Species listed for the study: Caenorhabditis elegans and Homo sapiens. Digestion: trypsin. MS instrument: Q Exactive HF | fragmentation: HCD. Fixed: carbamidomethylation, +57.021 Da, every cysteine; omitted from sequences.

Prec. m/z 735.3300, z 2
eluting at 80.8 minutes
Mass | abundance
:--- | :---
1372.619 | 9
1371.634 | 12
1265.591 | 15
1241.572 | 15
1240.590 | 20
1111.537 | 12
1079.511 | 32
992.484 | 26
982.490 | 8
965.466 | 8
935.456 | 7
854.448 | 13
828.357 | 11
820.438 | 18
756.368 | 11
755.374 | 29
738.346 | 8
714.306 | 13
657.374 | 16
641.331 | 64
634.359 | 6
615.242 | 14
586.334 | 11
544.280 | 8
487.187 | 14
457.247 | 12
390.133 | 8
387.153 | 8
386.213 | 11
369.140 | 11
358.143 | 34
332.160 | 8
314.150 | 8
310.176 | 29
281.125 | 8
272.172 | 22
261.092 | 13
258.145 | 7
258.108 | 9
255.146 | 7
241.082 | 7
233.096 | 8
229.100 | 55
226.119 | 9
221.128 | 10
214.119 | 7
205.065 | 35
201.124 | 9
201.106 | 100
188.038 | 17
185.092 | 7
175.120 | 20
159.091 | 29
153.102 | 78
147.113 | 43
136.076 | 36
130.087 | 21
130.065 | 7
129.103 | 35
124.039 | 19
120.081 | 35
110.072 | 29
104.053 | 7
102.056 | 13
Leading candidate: GM(+15.99)WSGDYASINPR
Probability correct: 99%
Calculated mass: 1468.6405 Da; Bond coverage: 10 of 12; Protein match: Ubiquitin carboxyl-terminal hydrolase (usp-4, V6CJY2); Protein positions: 414-426; Species: Caenorhabditis elegans; Neutral mass: 1468.645 Da; Residues whose order the peaks leave open: G1-M2, S9-I10
Fragment matches: 175.120 y1 | 272.172 y2 | 386.213 y3 | 586.334 y5 | 657.374 y6 | 820.438 y7 | 935.456 y8 | 992.484 y9 | 1079.511 y10 | 1265.591 y11 | 205.065 b2 | 255.146 y2-NH3 | 104.053 immonium M | 136.076 immonium Y | 159.091 immonium W